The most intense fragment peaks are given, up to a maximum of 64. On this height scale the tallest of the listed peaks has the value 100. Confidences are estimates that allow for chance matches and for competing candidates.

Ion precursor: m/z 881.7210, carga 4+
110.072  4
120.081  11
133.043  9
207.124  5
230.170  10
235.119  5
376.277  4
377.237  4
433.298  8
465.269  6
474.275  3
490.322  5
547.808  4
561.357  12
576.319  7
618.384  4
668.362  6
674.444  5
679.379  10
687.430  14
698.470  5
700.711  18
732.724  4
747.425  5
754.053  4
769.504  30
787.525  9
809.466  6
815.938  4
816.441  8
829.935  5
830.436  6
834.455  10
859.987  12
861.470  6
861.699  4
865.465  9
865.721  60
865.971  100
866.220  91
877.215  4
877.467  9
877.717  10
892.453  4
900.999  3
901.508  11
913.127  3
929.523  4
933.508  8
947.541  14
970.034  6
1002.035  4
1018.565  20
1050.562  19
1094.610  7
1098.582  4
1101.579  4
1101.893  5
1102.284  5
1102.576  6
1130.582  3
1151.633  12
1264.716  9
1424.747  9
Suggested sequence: [TMT6plex]-FIQESIFGLC[Carbamidomethyl]PHM[Oxidation]TEDNK[TMT6plex]DLIQGK[TMT6plex] (confidence 99%)
Calculated monoisotopic mass: 3522.8459 Da
Error: +2.5 ppm
Backbone bonds with an ion: 20 of 23
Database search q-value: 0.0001
Protein match: Protein disulfide-isomerase A3 (Pdia3, P11598)
Location: 235-258
Taxon: Rattus norvegicus
Order not shown by the fragments: E15-D16, N17-D19
Assigned peaks:
  110.072 Imm-H
  120.081 Imm-F
  133.043 Imm-C(cam)
  230.170 intact tag
  376.277 y1
  377.237 b1
  433.298 y2
  490.322 b2
  561.357 y3
  618.384 b3
  668.362 y13^3+
  674.444 y4
  687.430 y8^2+
  700.711 y14^3+
  747.425 b4
  754.053 y15^3+
  787.525 y5
  809.466 y10^2+
  816.441 b5-H2O
  829.935 b12^2+
  830.436 b12^2+ isotope
  834.455 b5
  859.987 y11^2+
  865.721 precursor-CH4SO^4+
  865.971 precursor-CH4SO^4+ isotope
  866.220 precursor-CH4SO^4+ 2nd isotope
  877.215 precursor-H2O^4+
  877.467 precursor-NH3^4+
  877.717 precursor-NH3^4+ isotope
  901.508 y12-CH4SO^2+
  913.127 b19^3+
  929.523 b6-H2O
  933.508 y12^2+
  947.541 b6
  970.034 y13-CH4SO^2+
  1002.035 y13^2+
  1018.565 y14-CH4SO^2+
  1050.562 y14^2+
  1094.610 b7
  1098.582 y15-CH4SO^2+
  1130.582 y15^2+
  1151.633 b8
  1264.716 b9
  1424.747 b10

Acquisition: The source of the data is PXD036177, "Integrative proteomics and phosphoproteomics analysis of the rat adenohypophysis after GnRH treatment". In terms of species, the sample is from Rattus norvegicus. The sample: material: adenohypophysis; multiplexed conditions: negative control and GnRH (gonadorelin) treated. Digestion was done with trypsin. The fragmentation method was HCD, and the measurements were made on Q Exactive HF.